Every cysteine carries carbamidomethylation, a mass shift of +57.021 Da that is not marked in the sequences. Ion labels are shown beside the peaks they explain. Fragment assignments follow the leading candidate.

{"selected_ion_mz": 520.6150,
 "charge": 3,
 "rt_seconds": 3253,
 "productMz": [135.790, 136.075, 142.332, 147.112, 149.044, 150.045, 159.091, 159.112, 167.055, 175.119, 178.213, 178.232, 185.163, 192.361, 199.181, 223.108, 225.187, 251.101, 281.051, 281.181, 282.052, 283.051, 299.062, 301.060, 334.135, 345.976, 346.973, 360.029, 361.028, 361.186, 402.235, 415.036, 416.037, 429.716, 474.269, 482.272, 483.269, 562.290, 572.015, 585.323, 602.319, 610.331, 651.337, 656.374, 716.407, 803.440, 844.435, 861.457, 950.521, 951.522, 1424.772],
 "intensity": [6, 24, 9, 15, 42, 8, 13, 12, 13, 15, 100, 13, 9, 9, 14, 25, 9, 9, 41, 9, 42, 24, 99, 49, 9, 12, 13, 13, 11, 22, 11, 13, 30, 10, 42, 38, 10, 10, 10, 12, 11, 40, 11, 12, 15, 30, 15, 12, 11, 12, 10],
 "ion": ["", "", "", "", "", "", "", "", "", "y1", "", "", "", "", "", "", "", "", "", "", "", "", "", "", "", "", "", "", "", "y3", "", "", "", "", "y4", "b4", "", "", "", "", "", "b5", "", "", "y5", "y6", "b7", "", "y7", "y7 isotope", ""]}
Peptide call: RLPDQFSK(+114.04)LADR
Certainty: 0.99
Close rivals: none close
Elemental formula: C67H110N22O21 | Theoretical neutral mass: 1558.8216 Da | Matched intensity: 23% | Bonds covered: 7 of 11 | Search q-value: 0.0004 | Organism: Homo sapiens | Measured neutral mass: 1558.823 Da | Order not fixed by the main ion series: R1-D4, A10-D11

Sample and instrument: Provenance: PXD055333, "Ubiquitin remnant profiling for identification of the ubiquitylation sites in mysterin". Sample origin: Homo sapiens. Conditions of this sample: strain: HEK293T; material: cells; genotype: mysterin RZ finger mutant (H4509A) overexpression; extract: K-ε-GG ubiquitin remnant peptide enrichment. Proteolysis: trypsin. Instrument: Orbitrap Fusion Lumos (fragmentation by HCD).